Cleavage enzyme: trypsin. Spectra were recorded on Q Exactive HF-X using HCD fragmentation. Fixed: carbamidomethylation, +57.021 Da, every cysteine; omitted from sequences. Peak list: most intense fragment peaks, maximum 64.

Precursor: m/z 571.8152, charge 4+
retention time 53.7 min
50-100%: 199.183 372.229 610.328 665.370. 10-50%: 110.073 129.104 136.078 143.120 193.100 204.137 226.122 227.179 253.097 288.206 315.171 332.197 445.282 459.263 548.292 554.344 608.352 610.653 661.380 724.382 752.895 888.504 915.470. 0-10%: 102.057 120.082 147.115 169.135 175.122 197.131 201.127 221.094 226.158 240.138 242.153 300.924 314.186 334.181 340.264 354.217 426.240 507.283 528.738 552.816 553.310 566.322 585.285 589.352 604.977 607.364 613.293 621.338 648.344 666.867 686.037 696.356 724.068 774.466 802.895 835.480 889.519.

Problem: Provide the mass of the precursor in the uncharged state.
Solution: First m/z − 1.00728, then × 4: 2283.232 Da.

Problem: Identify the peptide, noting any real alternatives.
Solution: ILM(+15.99)LPKDPNDDKNIIMEIR
Match confidence: 98%
Also possible: n/a

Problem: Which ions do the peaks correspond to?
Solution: 102.057 immonium E; 175.122 y1; 199.183 a2; 227.179 b2; 288.206 y2; 548.292 y4; 566.322 y9(2+); 661.380 y5; 724.382 y18(3+); 774.466 y6; 888.504 y7
Further peaks fit a co-eluting peptide: HDIKIPVTEADLDGLGYLQGK (4+), giving 147.115 y1; 204.137 y2; 253.097 b2; 332.197 y3; 445.282 y4; 607.364 b5; 608.352 y5; 665.370 y6; 835.480 y8